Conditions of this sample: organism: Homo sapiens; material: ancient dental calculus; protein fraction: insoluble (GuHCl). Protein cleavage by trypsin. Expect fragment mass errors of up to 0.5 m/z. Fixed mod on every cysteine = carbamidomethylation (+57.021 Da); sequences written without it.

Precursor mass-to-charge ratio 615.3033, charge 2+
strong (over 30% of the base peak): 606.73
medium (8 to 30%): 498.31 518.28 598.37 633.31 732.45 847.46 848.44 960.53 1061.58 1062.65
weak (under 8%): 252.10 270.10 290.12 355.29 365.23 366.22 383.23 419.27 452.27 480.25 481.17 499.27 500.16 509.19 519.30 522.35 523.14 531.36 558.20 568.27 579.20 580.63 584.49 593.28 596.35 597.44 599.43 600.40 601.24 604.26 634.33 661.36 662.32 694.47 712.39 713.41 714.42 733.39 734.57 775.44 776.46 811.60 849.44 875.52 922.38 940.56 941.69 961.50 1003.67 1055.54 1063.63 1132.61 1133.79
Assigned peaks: 290.12: y(2) +DR, 419.27: y(3) +E, 518.28: y(4) +V, 633.31: y(5) +D, 732.45: y(6) +V, 847.46: y(7) +D, 960.53: y(8) +I, 1061.58: y(9) +T, 1132.61: y(10) +A, 270.10: b(3) +PAT, 383.23: b(4) +I, 498.31: b(5) +D, 597.44: b(6) +V, 712.39: b(7) +D, 811.60: b(8) +V, 940.56: b(9) +E, 1055.54: b(10) +D, 252.10: b(3)-H2O, 365.23: b(4)-H2O, 480.25: b(5)-H2O, 694.47: b(7)-H2O, 355.29: a(4), 606.73: precursor-H2O²⁺, 519.30: y(4) 13C, 634.33: y(5) 13C, 713.41: b(7) 13C, 733.39: y(6) 13C, 848.44: y(7) 13C, 961.50: y(8) 13C, 1062.65: y(9) 13C, 1133.79: y(10) 13C
Top candidate: PATIDVDVEDR, probability 0.99
Mods: none
Molecular formula: C51H84N14O21
Monoisotopic mass: 1228.5935 Da
Precursor mass error: -1.2 ppm
Explained intensity: 77%
Cleavages seen: 10 of 10
Measured neutral mass: 1228.592 Da
Peptide ends: one end was not made by the enzyme
Stretches of unproven order: none